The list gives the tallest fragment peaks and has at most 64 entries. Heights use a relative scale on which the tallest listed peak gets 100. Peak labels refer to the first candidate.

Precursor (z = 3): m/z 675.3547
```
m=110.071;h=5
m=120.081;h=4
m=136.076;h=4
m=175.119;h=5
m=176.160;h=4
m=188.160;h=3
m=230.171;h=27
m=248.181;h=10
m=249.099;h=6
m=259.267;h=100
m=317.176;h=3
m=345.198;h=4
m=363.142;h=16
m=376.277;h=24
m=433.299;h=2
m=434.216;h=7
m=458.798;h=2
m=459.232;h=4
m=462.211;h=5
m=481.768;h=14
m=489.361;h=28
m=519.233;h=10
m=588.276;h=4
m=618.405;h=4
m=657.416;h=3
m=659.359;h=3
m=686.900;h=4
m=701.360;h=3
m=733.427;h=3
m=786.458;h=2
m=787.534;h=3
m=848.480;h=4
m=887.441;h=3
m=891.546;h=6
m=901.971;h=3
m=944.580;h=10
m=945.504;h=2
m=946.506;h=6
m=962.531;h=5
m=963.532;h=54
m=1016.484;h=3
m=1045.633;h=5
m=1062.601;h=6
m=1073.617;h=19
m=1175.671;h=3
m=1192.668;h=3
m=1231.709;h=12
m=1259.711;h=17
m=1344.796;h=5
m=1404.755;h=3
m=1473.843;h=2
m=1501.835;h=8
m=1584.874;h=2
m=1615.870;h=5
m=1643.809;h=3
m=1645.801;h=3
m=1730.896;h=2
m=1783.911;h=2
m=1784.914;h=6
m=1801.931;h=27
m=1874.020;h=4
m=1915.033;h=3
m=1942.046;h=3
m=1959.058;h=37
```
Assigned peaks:
175.119	y1
230.171	whole tag
345.198	b1
459.232	y4-CH4SO
588.276	y5-CH4SO
686.900	b7²⁺
701.360	y6-CH4SO
887.441	y7-CH4SO
944.580	b4
1016.484	y8-CH4SO
1045.633	a5
1073.617	b5
1231.709	a6
1259.711	b6
1473.843	a8
1501.835	b8
1584.874	b9-CH4SO
1615.870	y11-CH4SO
Top hit: (+229.16)-DK(+229.16)LEEWIEM(+15.99)SNR, fairly high
Modified residues: a TMT 6/10/11-plex tag on the N-terminus, a TMT 6/10/11-plex tag on K2 and oxidation on M9
Explained intensity: 23%
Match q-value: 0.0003
Protein: General stress protein 13 (yugI, P80870)

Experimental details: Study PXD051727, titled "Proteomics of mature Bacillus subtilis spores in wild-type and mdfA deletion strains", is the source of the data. Sampled organism(s): Bacillus subtilis PY79. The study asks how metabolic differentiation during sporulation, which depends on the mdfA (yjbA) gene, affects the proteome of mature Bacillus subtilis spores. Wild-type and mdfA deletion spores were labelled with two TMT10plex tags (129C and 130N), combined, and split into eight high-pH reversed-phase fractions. Conditions of this sample: strain: PY79; material: mature spores; extract: high pH reversed-phase peptide fraction; fraction: 4. Digestion enzyme: trypsin. The data come from Orbitrap Fusion.